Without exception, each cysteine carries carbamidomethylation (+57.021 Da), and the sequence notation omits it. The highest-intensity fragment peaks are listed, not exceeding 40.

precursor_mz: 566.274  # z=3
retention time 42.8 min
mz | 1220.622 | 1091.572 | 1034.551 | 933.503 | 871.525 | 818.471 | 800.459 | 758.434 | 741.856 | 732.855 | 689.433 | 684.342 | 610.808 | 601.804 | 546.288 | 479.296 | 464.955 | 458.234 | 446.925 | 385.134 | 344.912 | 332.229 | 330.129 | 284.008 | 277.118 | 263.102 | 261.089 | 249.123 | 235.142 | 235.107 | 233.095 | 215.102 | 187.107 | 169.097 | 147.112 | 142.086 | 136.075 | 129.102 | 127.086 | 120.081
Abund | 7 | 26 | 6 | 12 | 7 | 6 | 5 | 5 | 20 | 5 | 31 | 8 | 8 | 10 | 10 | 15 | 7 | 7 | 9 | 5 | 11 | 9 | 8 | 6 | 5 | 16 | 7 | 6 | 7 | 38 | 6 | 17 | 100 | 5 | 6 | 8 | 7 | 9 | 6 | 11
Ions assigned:
imm F	120.081
y1-H2O	129.102
y1	147.112
a2	187.107
b2	215.102
internal DF-CO	235.107
internal FE-CO	249.123
internal DF	263.102
internal FE	277.118
b3	330.129
y3	332.229
y4	479.296
y10 2+	546.288
y11-H2O 2+	601.804
y11 2+	610.808
y12 2+	684.342
y6	689.433
y13-H2O 2+	732.855
y13 2+	741.856
y7-H2O	800.459
y7	818.471
y8	933.503
y9	1034.551
y10	1091.572
y11	1220.622
Ranked matches: {"DVDFEGTDEPIFGKK": "high"}
Formula: C76H113N17O27
Matched intensity: 79%
Cleavages seen: 11 of 14
Source protein: Exosome RNA helicase MTR4 (MTREX, P42285)
Residues: 65-79
Organism: Homo sapiens
Order taken from the database: D1-V2, P10-I11, G13-K14

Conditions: Organism: Homo sapiens. The protease here was trypsin. The peptide ions were fragmented by HCD.